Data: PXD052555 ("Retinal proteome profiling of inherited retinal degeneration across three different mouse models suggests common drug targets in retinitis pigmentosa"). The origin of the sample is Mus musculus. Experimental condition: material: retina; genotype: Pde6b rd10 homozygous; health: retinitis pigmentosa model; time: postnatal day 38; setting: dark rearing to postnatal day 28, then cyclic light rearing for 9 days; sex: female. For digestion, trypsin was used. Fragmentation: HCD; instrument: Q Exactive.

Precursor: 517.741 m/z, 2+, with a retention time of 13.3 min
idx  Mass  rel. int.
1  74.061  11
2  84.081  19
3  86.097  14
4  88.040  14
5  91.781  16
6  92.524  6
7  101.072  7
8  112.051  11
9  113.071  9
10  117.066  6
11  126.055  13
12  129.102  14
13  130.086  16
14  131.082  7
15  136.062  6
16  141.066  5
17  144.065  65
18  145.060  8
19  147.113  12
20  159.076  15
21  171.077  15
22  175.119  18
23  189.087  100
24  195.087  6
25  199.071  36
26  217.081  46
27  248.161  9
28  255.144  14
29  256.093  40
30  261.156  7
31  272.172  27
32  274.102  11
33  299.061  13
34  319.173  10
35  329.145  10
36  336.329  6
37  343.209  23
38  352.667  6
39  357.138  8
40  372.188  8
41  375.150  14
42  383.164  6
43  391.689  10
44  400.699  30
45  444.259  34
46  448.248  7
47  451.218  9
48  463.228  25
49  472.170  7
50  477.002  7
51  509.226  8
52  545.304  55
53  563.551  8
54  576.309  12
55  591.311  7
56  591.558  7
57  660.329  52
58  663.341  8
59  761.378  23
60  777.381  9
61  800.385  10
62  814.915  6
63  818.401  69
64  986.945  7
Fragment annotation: y1 175.119, y2 272.172, y3 343.209, y4 444.259, y5 545.304, y6 660.329, y7 761.378, y8 818.401, b2 217.081, b3 274.102, b4 375.150, y2-NH3 255.144, y7-H2O 2+ 372.188, y8-H2O 800.385, y8-H2O 2+ 400.699, y9-H2O 2+ 451.218, b2-H2O 199.071, b3-H2O 256.093, b4-H2O 357.138, b5-H2O 472.170, a1 88.040, a2 189.087, precursor-NH3 2+ 509.226, internal-TG-CO 131.082, internal-TG-H2O 141.066, internal-TG 159.076, immonium T 74.061
Candidates:
  DTGTDTTAPR (confidence 0.99)
Calculated monoisotopic mass: 1033.4676 Da; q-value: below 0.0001; Taxon: Mus musculus; Measured neutral mass: 1033.467 Da; Order not fixed by the main ion series: D1-T2
Another precursor seems to contribute: SGDGGSLGSGSR/2 at m/z 518.74, with b2 145.060, y3 319.173, y5 463.228, y6 576.309, y7 663.341, y9 777.381